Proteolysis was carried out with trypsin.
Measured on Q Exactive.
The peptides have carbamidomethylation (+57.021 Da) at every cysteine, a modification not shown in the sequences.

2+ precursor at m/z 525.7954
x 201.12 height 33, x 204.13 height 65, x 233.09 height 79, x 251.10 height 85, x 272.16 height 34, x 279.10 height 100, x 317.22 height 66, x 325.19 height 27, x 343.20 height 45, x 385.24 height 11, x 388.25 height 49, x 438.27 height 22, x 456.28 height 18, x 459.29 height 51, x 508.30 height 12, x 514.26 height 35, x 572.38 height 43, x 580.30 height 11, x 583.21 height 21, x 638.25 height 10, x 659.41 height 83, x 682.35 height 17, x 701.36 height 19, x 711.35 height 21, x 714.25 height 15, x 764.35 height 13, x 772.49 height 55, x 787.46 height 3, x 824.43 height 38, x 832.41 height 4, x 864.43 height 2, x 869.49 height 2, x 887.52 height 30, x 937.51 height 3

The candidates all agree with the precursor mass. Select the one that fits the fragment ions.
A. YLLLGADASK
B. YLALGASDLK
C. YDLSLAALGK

Pick C, YDLSLAALGK. Count the b and y ions that match: 1 for A, 1 for B and 9 for C.

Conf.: 99%
Ions assigned:
201.12: int(LS)
204.13: y2+
251.10: a2+
272.16: int(SLA)
279.10: b2+
317.22: y3+
343.20: int(SLAA)
385.24: int(LSLA)
388.25: y4+
459.29: y5+
572.38: y6+
659.41: y7+
772.49: y8+
887.52: y9+